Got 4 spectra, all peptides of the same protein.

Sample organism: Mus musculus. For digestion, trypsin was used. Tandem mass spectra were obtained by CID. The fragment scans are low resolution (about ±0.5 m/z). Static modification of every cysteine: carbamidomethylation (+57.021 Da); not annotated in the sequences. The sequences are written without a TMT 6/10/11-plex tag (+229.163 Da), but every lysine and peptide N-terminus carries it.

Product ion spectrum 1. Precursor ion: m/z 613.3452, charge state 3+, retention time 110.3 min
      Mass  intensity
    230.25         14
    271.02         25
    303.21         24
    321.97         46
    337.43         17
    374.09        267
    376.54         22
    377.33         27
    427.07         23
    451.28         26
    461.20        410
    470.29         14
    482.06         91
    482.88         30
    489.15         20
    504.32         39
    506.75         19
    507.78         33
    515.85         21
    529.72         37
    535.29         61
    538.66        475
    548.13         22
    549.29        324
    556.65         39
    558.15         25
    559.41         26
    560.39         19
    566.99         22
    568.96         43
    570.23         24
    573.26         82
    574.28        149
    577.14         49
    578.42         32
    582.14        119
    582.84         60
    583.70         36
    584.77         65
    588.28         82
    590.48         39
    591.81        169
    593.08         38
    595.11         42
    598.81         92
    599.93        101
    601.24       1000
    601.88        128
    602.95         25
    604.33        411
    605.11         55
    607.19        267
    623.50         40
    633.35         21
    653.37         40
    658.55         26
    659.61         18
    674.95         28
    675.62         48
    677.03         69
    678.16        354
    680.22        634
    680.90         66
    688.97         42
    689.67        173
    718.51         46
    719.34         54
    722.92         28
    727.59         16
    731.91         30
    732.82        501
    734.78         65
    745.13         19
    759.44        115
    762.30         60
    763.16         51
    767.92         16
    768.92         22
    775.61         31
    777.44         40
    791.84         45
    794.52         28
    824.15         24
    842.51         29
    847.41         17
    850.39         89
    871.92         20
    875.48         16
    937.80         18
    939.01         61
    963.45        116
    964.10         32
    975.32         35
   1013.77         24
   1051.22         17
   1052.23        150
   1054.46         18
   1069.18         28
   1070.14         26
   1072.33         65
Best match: LFSSLGELSTISAQR
Confidence: secure
Annotation: {"303.21": "y2", "374.09": "y3", "461.20": "y4", "574.28": "y5", "762.30": "y7", "875.48": "y8", "588.28": "y11++", "777.44": "b5", "963.45": "b7", "482.06": "b7++", "538.66": "b8++", "582.14": "b9++", "689.67": "b11++", "732.82": "b12++", "573.26": "b9-H2O++", "680.22": "b11-H2O++", "549.29": "a3", "759.44": "b5-H2O or b13-H2O++"}

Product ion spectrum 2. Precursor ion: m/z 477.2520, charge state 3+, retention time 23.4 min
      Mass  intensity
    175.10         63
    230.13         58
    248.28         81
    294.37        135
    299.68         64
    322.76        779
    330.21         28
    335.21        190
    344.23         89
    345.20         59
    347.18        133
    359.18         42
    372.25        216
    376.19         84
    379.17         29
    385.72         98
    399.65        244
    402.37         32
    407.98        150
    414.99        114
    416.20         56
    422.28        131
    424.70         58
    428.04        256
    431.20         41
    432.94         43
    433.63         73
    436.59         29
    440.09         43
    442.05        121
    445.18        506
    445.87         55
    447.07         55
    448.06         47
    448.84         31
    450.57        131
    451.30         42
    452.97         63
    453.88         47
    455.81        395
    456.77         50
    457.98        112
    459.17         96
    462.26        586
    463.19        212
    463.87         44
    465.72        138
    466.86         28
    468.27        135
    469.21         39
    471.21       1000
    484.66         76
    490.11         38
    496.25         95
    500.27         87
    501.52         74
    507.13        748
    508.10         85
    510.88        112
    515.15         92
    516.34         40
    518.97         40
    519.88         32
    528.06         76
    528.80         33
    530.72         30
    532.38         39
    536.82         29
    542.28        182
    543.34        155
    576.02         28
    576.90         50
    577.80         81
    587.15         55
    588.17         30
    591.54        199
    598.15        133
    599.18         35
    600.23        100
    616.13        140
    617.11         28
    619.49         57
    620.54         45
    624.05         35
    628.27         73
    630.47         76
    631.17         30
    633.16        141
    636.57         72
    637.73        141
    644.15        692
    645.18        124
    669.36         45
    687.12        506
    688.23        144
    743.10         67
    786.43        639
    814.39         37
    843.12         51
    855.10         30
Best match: DGLTAVHCATR
Confidence: secure
Annotation: {"175.10": "y1", "347.18": "y3", "507.13": "y4", "644.15": "y5", "322.76": "y5++", "372.25": "y6++", "814.39": "y7", "407.98": "y7++", "457.98": "y8++", "515.15": "b3", "616.13": "b4", "687.12": "b5", "344.23": "b5++", "786.43": "b6", "462.26": "b7++", "542.28": "b8++", "577.80": "b9++", "598.15": "b4-H2O", "335.21": "b5-H2O++", "471.21": "parent-H2O+++", "508.10": "y4 13C", "516.34": "b3 13C", "599.18": "b4-H2O 13C", "617.11": "b4 13C", "645.18": "y5 13C", "688.23": "b5 13C"}

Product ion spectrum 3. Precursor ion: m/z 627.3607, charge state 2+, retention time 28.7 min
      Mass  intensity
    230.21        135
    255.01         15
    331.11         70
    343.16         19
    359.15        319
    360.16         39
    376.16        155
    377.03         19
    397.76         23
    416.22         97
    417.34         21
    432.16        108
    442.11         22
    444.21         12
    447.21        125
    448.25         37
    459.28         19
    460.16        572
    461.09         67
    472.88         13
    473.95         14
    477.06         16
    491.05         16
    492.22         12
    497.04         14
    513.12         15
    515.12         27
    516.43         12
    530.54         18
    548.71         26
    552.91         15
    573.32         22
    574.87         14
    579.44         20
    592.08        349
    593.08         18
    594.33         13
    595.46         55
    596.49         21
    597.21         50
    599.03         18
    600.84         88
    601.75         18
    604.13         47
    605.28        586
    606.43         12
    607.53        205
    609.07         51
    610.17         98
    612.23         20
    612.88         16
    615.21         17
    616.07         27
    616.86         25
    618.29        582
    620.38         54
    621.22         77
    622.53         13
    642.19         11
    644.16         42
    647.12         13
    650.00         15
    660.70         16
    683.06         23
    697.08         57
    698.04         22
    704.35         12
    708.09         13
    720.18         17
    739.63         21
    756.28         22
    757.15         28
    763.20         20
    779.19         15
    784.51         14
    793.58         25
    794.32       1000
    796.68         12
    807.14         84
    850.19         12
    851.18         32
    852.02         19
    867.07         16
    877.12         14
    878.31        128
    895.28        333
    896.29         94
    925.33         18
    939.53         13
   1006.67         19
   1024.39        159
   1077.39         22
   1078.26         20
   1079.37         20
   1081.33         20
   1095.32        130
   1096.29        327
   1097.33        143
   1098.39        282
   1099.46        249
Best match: ETPSYAK
Confidence: secure
Annotation: {"376.16": "y1", "447.21": "y2", "610.17": "y3", "794.32": "y5", "397.76": "y5++", "895.28": "y6", "359.15": "b1", "460.16": "b2", "644.16": "b4", "807.14": "b5", "878.31": "b6", "442.11": "b2-H2O", "331.11": "a1", "432.16": "a2", "618.29": "parent-H2O++", "360.16": "b1 13C", "377.03": "y1 13C", "461.09": "b2 13C", "896.29": "y6 13C"}

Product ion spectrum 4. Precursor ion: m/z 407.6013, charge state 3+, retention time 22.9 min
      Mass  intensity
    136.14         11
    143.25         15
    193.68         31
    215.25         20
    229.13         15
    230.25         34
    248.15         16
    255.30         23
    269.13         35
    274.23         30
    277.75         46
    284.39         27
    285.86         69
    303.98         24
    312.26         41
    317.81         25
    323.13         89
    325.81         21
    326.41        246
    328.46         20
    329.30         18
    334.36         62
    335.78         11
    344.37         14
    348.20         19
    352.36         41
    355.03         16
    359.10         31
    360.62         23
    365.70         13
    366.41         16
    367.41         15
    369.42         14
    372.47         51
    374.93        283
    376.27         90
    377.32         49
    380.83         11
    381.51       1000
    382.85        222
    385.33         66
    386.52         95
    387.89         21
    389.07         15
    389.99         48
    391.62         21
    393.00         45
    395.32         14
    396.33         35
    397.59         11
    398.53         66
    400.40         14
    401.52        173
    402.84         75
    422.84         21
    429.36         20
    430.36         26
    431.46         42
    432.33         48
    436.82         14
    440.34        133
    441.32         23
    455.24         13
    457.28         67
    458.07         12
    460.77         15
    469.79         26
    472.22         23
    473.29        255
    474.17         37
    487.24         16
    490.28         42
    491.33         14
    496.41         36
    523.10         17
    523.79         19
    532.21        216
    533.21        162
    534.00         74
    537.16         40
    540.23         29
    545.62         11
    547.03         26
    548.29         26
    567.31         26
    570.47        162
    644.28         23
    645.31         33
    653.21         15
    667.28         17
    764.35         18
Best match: RAPPPPK
Confidence: secure
Annotation: {"376.27": "y1", "473.29": "y2", "570.47": "y3", "334.36": "y4++", "382.85": "y5++", "457.28": "b2", "326.41": "b4++", "374.93": "b5++", "440.34": "b2-NH3", "401.52": "parent-H2O+++", "441.32": "b2-NH3 13C", "474.17": "y2 13C"}

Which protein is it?
SH3 and multiple ankyrin repeat domains protein 3 (Shank3, Q4ACU6).